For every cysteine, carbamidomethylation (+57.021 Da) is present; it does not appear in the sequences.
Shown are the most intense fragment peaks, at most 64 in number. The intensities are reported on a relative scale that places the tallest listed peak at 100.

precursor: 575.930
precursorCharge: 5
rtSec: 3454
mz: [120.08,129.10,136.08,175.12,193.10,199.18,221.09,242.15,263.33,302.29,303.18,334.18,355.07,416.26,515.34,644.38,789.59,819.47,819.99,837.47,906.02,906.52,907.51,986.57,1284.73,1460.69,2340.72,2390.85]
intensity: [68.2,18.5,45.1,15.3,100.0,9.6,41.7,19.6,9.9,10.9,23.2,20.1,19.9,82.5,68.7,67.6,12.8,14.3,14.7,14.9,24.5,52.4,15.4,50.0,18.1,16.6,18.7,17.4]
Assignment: GYLLQ[Deamidated]IFTKPVQDRPTLFLEVIQR
Chance of being right: 55%
Next best: GYLLQIFTKPVQ[Deamidated]DRPTLFLEVIQR (30%)
The doubt is over which residue is modified.
Protein match: 4-hydroxyphenylpyruvate dioxygenase (HPD, P32754); Residues: 330-353; Protein's organism: Homo sapiens; Observed mass: 2874.614 Da
Peak identities (first sequence):
* 175.12 = y1 +R
* 303.18 = y2 +Q
* 416.26 = y3 +I
* 515.34 = y4 +V
* 644.38 = y5 +E
* 906.02 = y15++
* 221.09 = b2 +GY
* 334.18 = b3 +L
* 986.57 = b17++
* 193.10 = a2
* 242.15 = IQ internal
* 120.08 = immonium F
* 136.08 = immonium Y
* 906.52 = y15++ M+1

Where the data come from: Sampled organism(s): Homo sapiens. Protein cleavage by trypsin. Peptides were fragmented with HCD.